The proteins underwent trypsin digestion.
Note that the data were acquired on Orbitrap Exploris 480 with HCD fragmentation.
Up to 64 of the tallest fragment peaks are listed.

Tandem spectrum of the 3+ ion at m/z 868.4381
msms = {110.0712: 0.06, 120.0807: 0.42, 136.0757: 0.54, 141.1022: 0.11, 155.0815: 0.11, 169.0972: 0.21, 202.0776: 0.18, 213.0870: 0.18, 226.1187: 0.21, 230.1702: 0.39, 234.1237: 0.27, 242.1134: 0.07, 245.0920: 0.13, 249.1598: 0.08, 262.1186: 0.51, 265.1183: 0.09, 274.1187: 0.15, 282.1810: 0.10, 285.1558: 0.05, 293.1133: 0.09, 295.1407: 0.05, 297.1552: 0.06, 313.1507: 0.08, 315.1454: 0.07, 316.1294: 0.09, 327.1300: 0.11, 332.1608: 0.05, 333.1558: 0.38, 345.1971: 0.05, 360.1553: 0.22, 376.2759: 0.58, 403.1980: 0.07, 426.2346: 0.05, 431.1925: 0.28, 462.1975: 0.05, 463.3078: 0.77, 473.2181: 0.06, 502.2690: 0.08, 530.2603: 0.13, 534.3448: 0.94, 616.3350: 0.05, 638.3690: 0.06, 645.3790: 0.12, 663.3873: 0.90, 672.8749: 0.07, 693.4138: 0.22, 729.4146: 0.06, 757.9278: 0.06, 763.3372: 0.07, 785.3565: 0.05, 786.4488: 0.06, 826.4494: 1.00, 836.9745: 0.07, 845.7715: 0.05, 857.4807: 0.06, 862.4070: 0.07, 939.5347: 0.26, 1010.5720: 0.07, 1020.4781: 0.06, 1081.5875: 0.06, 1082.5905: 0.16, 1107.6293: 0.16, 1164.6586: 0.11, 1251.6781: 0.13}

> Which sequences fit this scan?
NFAPDFAVGTGGFASGPALYEASK(tmt)
Probability: 0.99

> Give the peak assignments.
y1 = 376.2759; y2 = 463.3078; y3 = 534.3448; y4 = 663.3873; y5 = 826.4494; y6 = 939.5347; y7 = 1010.5720; y8 = 1107.6293; y10 = 1251.6781; b2 = 262.1186; b3 = 333.1558; b7 = 763.3372; b8 = 862.4070; b10 = 1020.4781; y4-H2O = 645.3790; b2-NH3 = 245.0920; b3-H2O = 315.1454; b3-NH3 = 316.1294; a2 = 234.1237; internal AP-CO = 141.1022; internal GP = 155.0815; internal AP = 169.0972; internal PD = 213.0870; internal GPA = 226.1187; internal SGP = 242.1134; internal YE-CO = 265.1183; internal PAL = 282.1810; internal YE = 293.1133; internal ASGP = 313.1507; internal PDF = 360.1553; internal FAPD = 431.1925; internal PDFAV = 530.2603; imm F = 120.0807; imm Y = 136.0757; whole tag = 230.1702

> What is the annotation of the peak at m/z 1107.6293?
m/z 1107.6293, ion y8, the last 8 residues (PALYEASK), charge 1+.

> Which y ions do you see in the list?
y1, y2, y3, y4, y5, y6, y7, y8 and y10.